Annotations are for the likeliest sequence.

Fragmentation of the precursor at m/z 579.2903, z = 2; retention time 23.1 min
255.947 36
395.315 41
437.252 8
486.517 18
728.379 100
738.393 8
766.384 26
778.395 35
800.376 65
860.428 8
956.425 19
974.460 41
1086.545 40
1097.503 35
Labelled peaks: 728.379 y7, 1086.545 y10, 800.376 b7, 956.425 y9-NH3
Top candidate: ALNMC(+57.02)IPGGPK (0.90)
PTMs: carbamidomethylation on C5
Chemical formula: C49H84N14O14S2
Intensity explained: 47%
Backbone bonds with an ion: 3 of 10
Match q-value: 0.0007
Order taken from the database: L2-M4, C5-P7, G8-K11

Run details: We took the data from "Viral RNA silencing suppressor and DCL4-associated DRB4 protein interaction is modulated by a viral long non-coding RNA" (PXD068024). Species sampled: Nicotiana benthamiana. Sample conditions: material: leaf; treatment: TurboID-EYFP-p14 (bait); extract: streptavidin enrichment of biotinylated proteins; dose: 200 µM biotin; time: 40 h post-infiltration plus 6 h biotin; method: timsTOF Pro 2, DDA. Proteins were proteolysed with trypsin.